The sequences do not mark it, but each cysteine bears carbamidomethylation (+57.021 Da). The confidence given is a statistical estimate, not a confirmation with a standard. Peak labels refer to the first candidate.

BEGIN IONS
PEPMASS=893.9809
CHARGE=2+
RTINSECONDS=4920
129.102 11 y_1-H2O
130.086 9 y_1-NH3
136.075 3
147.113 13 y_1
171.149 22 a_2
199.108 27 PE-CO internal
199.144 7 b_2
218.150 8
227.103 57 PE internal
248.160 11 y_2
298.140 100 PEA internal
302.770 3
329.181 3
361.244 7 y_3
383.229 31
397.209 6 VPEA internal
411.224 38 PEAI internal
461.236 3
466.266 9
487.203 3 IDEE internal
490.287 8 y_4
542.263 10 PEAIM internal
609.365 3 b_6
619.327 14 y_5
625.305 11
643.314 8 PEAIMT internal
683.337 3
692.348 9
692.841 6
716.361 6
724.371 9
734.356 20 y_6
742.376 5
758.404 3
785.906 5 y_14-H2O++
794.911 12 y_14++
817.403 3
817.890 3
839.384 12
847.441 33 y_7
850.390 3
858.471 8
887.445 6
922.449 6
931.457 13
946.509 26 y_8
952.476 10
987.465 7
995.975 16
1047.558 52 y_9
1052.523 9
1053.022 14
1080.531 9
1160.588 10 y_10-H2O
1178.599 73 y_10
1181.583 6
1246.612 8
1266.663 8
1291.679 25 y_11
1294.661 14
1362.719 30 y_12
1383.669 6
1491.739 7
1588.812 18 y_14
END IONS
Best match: VVPEAIMTVIDEELTK
Match confidence: 99%
PTMs: none | Elemental formula: C79H135N17O27S | Intensity explained: 70% | Protein: Lon protease homolog, mitochondrial (Lon, Q7KUT2) | Species: Drosophila melanogaster | Stretches of unproven order: P3-E4

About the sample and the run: Species sampled: Drosophila melanogaster. Sample conditions: material: flight muscle. Enzymatic digestion was performed using trypsin. Mass spectrometer: Q Exactive HF. Fragmentation method: HCD.